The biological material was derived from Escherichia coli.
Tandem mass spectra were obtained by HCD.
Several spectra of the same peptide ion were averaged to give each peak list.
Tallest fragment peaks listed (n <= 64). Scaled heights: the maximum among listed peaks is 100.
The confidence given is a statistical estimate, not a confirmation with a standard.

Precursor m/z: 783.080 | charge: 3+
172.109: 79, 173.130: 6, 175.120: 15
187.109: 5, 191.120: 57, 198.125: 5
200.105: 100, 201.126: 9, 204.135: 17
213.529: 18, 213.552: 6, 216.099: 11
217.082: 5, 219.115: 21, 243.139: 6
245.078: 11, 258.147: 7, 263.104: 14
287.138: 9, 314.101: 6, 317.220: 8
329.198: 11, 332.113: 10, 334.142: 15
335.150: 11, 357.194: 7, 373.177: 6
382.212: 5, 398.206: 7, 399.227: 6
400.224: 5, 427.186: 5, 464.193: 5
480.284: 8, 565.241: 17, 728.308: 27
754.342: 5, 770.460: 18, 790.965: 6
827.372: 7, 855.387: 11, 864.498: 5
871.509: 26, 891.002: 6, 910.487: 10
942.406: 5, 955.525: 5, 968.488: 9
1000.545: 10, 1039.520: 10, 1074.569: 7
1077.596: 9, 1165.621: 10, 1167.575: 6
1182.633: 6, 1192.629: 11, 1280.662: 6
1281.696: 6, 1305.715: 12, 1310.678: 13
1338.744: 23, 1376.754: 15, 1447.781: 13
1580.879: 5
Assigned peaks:
204.135 → y_2+ +GK
317.220 → y_3+ +L
480.284 → y_4+ +Y
864.498 → y_7+ +RVE
1077.596 → y_9+ +NV
1192.629 → y_10+ +D
1305.715 → y_11+ +L
1376.754 → y_12+ +A
1447.781 → y_13+ +A
910.487 → y_17++
1074.569 → y_20++ +ISQ
200.105 → b_2+ +[Carbamidomethyl]-AA
400.224 → b_4+ +IS
187.109 → y_2-NH3+
382.212 → b_4-H2O+
172.109 → a_2+
287.138 → SQA internal
373.177 → ASDV internal
Ranked matches:
1. [Carbamidomethyl]-AAISQASDVAALDNVRVEYLGK (99%)
Chemical formula: C101H167N29O35 | Monoisotopic mass: 2346.2179 Da | Backbone bonds with an ion: 12 of 21 | From protein: Phenylalanine--tRNA ligase alpha subunit (pheS, P08312) | Residues: 13-34 | Species: Escherichia coli | Order not fixed by the main ion series: A1-A2, I3-S4, A6-V9, N14-V15, R16-E18, G21-K22